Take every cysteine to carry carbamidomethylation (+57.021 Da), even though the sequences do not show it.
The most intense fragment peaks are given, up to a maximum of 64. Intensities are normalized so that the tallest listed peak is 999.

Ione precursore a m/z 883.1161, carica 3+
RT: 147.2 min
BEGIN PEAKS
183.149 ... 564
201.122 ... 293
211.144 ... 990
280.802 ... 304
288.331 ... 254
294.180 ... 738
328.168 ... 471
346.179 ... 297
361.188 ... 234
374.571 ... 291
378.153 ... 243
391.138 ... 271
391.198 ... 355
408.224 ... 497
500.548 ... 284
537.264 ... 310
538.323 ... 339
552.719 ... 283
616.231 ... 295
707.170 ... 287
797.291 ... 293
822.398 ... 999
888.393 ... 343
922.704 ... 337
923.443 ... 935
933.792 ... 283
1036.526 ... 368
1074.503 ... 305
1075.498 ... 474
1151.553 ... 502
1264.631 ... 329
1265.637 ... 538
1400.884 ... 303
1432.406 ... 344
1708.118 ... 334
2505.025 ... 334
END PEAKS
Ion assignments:
internal PL-CO	183.149
internal PL	211.144
y2	294.180
b3-H2O	328.168
b3	346.179
y3-NH3	391.198
y3	408.224
y4	537.264
internal PLVLD	538.323
y7	822.398
b8-H2O	888.393
y8	923.443
y9	1036.526
b10	1074.503
y10	1151.553
y11	1264.631
Peptide call: MTLLCESAPAPLVLDLTGDLENFK [90%]
Chemical formula: C117H191N27O38S2
Theoretical neutral mass: 2646.3285 Da
Precursor mass error: -0.8 ppm
Explained intensity: 57%
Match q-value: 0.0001
Precursor neutral mass: 2646.326 Da

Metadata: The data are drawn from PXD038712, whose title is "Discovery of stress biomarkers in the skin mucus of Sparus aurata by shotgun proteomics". Origin (species): Sparus aurata. Experimental condition: material: skin mucus; treatment: hypoxia. The digestion used trypsin. The mass spectrometer used for acquisition was Q Exactive.